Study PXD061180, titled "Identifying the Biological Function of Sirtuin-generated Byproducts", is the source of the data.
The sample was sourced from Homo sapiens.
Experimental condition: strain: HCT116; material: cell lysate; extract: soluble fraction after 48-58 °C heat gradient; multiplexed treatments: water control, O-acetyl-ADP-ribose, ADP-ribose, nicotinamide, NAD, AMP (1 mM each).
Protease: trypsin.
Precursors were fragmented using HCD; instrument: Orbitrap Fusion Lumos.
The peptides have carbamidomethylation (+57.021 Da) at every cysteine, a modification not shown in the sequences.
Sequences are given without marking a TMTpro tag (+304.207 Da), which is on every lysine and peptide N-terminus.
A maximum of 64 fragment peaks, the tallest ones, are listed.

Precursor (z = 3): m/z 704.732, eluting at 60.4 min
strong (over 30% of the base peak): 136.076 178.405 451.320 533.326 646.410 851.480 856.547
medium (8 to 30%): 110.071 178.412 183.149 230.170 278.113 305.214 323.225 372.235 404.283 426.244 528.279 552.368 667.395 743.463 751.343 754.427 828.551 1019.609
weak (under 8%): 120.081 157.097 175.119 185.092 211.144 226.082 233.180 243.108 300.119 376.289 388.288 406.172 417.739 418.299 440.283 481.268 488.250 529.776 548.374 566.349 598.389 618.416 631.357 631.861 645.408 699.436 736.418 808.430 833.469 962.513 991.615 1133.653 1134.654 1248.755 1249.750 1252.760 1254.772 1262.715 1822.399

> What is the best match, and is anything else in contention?
VELPLYNQPSDTK (confident, 99%)

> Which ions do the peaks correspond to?
- imm Y, 136.076
- int. PS-CO, 157.097
- int. LP-CO, 183.149
- int. PS, 185.092
- int. LP, 211.144
- int. NQ, 243.108
- int. YN, 278.113
- int. PSD, 300.119
- cleaved tag, 305.214
- a1, 376.289
- b1, 404.283
- int. YNQ, 406.172
- y5(2+), 426.244
- y1, 451.320
- y6-H2O(2+), 481.268
- int. PLYN, 488.250
- b2, 533.326
- y2, 552.368
- a3, 618.416
- b3, 646.410
- y3, 667.395
- y4-H2O, 736.418
- b4, 743.463
- y4, 754.427
- a5, 828.551
- y5-H2O, 833.469
- y5, 851.480
- b5, 856.547
- y6-NH3, 962.513
- a6, 991.615
- b6, 1019.609
- b7, 1133.653
- b7 M+1, 1134.654